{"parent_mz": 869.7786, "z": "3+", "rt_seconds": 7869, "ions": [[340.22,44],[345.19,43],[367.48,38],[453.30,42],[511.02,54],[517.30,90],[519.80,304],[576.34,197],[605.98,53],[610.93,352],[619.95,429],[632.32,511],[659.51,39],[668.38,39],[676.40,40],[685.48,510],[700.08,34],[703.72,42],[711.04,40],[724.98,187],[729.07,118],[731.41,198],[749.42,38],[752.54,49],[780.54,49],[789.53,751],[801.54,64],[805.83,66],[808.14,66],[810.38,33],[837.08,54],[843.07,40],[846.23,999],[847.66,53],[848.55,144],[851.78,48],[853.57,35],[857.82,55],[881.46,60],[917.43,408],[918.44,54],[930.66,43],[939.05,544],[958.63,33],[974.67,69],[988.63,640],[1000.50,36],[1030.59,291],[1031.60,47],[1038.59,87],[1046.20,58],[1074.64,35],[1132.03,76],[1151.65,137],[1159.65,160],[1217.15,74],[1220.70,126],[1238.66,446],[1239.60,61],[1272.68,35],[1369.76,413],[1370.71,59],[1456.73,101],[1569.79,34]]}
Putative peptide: [TMT6plex]-HLGSQGGGDLSPLELADVN[Deamidated]GDGLR
Estimated probability: 99%
PTMs: a TMT 6/10/11-plex tag on the N-terminus and deamidation on N19 | Elemental formula: C107[13C]4H180N31[15N]O40 | Error: +0.0 ppm | Bonds covered: 16 of 23 | Protein match: Protein FAM234B (FAM234B, A2RU67) | Residues: 139-162 | Residues whose order the peaks leave open: H1-Q5, G22-L23
Assignments: 345.19 = y3+ | 517.30 = y5+ | 519.80 = b9++ | 576.34 = b10++ | 619.95 = b11++ | 632.32 = y6+ | 659.51 = b12-H2O++ | 668.38 = b12++ | 676.40 = y13-H2O++ | 685.48 = y13++ | 724.98 = b13++ | 729.07 = y14++ | 731.41 = y7+ | 752.54 = b5+ | 780.54 = b14-H2O++ | 789.53 = b14++ | 837.08 = b15-H2O++ | 843.07 = y16++ | 846.23 = b15++ | 848.55 = b7-H2O+ | 881.46 = b16++ | 917.43 = y9+ | 918.44 = y9+ isotope | 939.05 = b17++ | 988.63 = b18++ | 1030.59 = y10+ | 1031.60 = y10+ isotope | 1038.59 = b9+ | 1046.20 = b19++ | 1074.64 = b20++ | 1132.03 = b21++ | 1151.65 = b10+ | 1159.65 = y11+ | 1217.15 = b23++ | 1220.70 = b11-H2O+ | 1238.66 = b11+ | 1239.60 = b11+ isotope | 1272.68 = y12+ | 1369.76 = y13+ | 1370.71 = y13+ isotope | 1456.73 = y14+ | 1569.79 = y15+

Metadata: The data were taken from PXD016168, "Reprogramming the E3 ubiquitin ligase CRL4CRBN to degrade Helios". The biological source of the sample is Homo sapiens. The digestion used trypsin. Spectra from Orbitrap Fusion Lumos, fragmentation method CID. MS2 resolution: low (0.5 m/z tolerance).